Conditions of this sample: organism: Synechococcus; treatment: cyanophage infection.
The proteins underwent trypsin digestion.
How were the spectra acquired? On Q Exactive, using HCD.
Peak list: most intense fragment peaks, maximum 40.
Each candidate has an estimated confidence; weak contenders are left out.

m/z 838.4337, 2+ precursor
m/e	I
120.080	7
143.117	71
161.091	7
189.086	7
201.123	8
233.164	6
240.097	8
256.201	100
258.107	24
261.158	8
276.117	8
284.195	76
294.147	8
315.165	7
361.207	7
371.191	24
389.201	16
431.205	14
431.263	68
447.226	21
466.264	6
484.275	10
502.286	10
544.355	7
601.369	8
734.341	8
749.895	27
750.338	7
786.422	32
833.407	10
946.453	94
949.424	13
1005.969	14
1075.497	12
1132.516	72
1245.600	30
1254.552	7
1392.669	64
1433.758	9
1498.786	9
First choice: (cam)-IIFLGEPVTSDSANR
Confidence: 65%
Observed mass: 1674.853 Da
Labelled peaks: imm. F = 120.080; a1 = 143.117; internal TS-CO = 161.091; internal TS = 189.086; internal VT = 201.123; internal IF-CO = 233.164; a2 = 256.201; internal IF = 261.158; b2 = 284.195; b3 = 431.263; y4 = 447.226; b5 = 601.369; y7 = 750.338; y9 = 946.453; y10 = 1075.497; y11 = 1132.516; y12 = 1245.600; y13 = 1392.669